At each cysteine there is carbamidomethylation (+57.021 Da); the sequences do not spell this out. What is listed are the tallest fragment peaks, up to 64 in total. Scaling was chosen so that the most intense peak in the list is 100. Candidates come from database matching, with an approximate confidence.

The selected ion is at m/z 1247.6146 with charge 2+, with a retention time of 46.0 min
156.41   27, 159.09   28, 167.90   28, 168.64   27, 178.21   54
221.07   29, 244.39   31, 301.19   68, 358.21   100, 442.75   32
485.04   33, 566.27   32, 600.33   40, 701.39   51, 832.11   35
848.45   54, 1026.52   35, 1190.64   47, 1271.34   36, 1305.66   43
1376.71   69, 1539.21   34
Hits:
#1 WTQSVQQM(ox)IADGATLFTEIGPGK: 90%
Elemental formula: C110H172N28O36S
Error: -2.5 ppm
Source protein: Malonyl CoA-acyl carrier protein transacylase (Fjoh_1730, A5FJ54)
Residues: 250-272
Taxon: Flavobacterium johnsoniae
Peak identities:
156.41   27 ?, 159.09   28 immonium W, 167.90   28 ?, 168.64   27 ?, 178.21   54 ?
221.07   29 ?, 244.39   31 ?, 301.19   68 y3+, 358.21   100 y4+, 442.75   32 ?
485.04   33 ?, 566.27   32 ?, 600.33   40 y6+, 701.39   51 y7+, 832.11   35 ?
848.45   54 y8+, 1026.52   35 ?, 1190.64   47 y12+, 1271.34   36 ?, 1305.66   43 y13+
1376.71   69 y14+, 1539.21   34 ?

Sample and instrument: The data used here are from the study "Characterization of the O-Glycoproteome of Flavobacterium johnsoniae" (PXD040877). The analysed material came from Flavobacterium johnsoniae UW101. Proteolysis was carried out with trypsin. Note that the instrument was Orbitrap Fusion Lumos.